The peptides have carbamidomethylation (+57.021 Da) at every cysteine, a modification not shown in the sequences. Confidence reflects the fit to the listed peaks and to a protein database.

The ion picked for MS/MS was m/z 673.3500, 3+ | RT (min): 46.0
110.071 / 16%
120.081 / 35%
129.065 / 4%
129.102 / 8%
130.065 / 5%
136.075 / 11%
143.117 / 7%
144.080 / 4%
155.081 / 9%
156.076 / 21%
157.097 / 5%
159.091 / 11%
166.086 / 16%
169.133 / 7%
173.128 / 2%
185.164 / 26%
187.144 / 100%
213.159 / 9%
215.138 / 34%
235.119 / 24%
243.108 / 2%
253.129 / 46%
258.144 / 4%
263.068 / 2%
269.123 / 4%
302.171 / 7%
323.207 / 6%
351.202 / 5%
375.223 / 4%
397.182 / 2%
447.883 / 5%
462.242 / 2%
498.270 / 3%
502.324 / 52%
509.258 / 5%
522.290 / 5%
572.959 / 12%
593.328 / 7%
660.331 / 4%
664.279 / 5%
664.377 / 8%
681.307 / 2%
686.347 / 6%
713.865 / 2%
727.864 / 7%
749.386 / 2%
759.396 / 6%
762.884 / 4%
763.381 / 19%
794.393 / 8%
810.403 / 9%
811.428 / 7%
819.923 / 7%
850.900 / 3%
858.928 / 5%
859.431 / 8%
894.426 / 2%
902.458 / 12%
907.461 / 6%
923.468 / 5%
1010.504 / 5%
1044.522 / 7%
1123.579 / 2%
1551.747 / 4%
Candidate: TLSPGNQLYHLIQNWPH - secure
Precursor error: +5.5 ppm
Intensity explained: 54%
Bond coverage: 9 of 16
Measured neutral mass: 2017.028 Da
Order not shown by the fragments: T1-L2, G5-L8, H10-L11, Q13-W15
Ion assignments: 156.076 is y1 | 253.129 is y2 | 681.307 is y5 | 794.393 is y6 | 1044.522 is y8 | 810.403 is y13++ | 858.928 is y14++ | 572.959 is y14+++ | 902.458 is y15++ | 215.138 is b2 | 302.171 is b3 | 811.428 is b8 | 235.119 is y2-H2O | 664.279 is y5-NH3 | 923.468 is b16-NH3++ | 187.144 is a2 | 155.081 is internal PG | 243.108 is internal NQ | 269.123 is internal PGN | 397.182 is internal PGNQ | 110.071 is imm H | 136.075 is imm Y | 159.091 is imm W | 859.431 is y14++ isotope

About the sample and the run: The sample derives from Homo sapiens. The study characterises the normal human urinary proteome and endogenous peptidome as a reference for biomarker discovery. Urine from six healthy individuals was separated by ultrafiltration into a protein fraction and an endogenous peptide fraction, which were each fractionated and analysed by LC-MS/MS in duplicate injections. Sample conditions: material: urine; clinical group: healthy; extract: protein fraction (ultrafiltration retentate, digested); fraction: fraction 6; method: LC-MS/MS, Q Exactive. For these spectra the fragmentation method was HCD.